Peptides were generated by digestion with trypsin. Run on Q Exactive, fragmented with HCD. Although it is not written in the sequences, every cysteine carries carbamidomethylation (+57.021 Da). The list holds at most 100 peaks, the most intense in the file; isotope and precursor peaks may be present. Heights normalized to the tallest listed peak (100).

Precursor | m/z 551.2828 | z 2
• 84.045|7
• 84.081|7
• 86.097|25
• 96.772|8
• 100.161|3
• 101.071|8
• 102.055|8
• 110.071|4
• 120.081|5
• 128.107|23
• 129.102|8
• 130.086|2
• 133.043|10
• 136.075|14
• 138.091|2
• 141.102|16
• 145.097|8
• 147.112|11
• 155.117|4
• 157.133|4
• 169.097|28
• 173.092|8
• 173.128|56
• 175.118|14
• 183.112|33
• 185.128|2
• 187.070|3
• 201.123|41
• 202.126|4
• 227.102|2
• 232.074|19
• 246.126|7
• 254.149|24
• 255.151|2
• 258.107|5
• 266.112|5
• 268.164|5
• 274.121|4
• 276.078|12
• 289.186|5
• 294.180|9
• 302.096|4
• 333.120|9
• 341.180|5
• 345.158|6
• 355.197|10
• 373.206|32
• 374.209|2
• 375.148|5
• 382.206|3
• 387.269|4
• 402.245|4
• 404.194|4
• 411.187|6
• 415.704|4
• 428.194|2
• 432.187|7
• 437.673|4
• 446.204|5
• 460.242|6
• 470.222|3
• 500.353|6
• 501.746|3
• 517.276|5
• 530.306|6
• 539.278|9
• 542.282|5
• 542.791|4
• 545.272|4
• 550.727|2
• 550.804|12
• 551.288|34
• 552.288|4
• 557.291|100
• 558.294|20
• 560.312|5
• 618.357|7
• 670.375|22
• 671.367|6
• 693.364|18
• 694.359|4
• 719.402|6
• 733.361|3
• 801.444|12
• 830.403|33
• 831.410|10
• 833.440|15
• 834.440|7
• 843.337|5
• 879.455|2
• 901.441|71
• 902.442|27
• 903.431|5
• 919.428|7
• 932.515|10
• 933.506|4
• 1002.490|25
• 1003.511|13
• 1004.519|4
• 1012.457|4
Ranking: {"VTACIPSPEK": "99%"}
Modified residues: only the fixed ones | Molecular formula: C47H80N12O16S | Theoretical neutral mass: 1100.5536 Da | Precursor mass error: -2.3 ppm | Intensity explained: 63% | Order not shown by the fragments: P8-E9
Peak assignments: y1 (147.11), y3 (373.21), y4 (460.24), y5 (557.29), y6 (670.38), y7 (830.40), y7^2+ (415.70), y8 (901.44), y9 (1002.49), y9^2+ (501.75), b2 (201.12), b4 (432.19), b5 (545.27), y1-H2O (129.10), y1-NH3 (130.09), y3-H2O (355.20), y5-H2O (539.28), b2-H2O (183.11), b3-H2O (254.15), a2 (173.13), a4 (404.19), a5 (517.28), precursor-H2O^2+ (542.28), TA-CO internal (145.10), TA internal (173.09), PE internal (227.10), AC internal (232.07), CI-CO internal (246.13), CI internal (274.12), TAC internal (333.12), ACI internal (345.16), PSPE internal (411.19), TACI internal (446.20), imm. E-H2O (84.05), imm. K-NH3 (84.08), imm. L/I (86.10), imm. E (102.06), imm. C(cam) (133.04), b2 M+1 (202.13), b3-H2O M+1 (255.15), y3 M+1 (374.21), y5 M+1 (558.29), y7 M+1 (831.41), y8 M+1 (902.44)